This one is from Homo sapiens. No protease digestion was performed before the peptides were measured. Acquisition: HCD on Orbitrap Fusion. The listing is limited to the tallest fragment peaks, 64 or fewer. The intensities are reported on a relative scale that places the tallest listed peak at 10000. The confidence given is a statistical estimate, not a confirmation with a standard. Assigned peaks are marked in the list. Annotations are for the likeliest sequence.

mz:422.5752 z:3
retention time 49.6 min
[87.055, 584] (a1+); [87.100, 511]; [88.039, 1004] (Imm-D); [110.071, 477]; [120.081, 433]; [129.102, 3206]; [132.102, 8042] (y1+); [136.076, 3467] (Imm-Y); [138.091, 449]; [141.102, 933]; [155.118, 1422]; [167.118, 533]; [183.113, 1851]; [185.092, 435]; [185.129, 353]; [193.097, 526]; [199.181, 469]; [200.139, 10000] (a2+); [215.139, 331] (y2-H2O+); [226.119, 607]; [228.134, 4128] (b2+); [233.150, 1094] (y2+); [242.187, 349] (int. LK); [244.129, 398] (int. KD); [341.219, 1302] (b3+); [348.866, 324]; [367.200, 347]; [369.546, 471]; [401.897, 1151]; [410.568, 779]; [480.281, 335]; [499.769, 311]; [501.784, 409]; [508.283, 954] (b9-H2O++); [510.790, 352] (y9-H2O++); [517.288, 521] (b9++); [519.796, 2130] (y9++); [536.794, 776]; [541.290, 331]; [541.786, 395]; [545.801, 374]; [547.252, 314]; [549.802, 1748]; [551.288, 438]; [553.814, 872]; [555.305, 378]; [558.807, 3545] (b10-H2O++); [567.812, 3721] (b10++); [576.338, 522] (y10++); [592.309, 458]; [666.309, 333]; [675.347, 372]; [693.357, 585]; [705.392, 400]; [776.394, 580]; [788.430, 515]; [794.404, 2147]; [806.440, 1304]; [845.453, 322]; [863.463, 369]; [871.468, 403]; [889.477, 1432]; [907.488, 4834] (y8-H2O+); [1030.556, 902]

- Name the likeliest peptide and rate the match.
  NLLKDKGYTTL (confident, 98%)